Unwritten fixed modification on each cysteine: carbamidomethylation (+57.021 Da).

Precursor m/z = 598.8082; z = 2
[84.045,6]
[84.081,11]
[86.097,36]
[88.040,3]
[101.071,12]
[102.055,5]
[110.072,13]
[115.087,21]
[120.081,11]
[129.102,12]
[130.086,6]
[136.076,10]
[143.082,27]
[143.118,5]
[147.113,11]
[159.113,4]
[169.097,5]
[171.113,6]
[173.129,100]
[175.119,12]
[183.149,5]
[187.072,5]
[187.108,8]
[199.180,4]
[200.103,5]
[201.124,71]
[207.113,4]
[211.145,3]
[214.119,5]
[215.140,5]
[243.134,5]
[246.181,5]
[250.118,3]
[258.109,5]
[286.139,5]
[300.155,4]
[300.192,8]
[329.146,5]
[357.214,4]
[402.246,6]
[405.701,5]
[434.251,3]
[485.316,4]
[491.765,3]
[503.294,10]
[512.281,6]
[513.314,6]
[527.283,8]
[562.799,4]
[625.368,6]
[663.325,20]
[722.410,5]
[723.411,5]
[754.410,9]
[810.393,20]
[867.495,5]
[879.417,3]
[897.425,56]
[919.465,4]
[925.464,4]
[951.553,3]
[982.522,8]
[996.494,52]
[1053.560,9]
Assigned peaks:
- y1, 175.119
- y4, 402.246
- y5, 503.294
- y6, 663.325
- y7, 810.393
- y7++, 405.701
- y8, 897.425
- y9, 996.494
- b2, 201.124
- b3, 300.192
- y8-H2O, 879.417
- a2, 173.129
- int GI-CO, 143.118
- int VS-CO, 159.113
- int VS-H2O, 169.097
- int GI, 171.113
- int VS, 187.108
- imm L/I, 86.097
- imm F, 120.081
Potential peptides:
- TVVSFCTGGIR: 0.99
Formula: C51H85N15O16S
Calculated monoisotopic mass: 1195.6019 Da
Intensity explained: 59%
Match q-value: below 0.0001
Protein: tRNA uridine(34) hydroxylase (trhO, Q0KD76)
Protein positions: 177-187
Precursor neutral mass: 1195.602 Da
Residues whose order the peaks leave open: T1-V2, G8-I10

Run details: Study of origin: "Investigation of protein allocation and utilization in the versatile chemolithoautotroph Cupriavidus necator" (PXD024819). Biological source: Cupriavidus necator H16. The peptides result from digestion with trypsin. Acquisition: HCD on Q Exactive HF.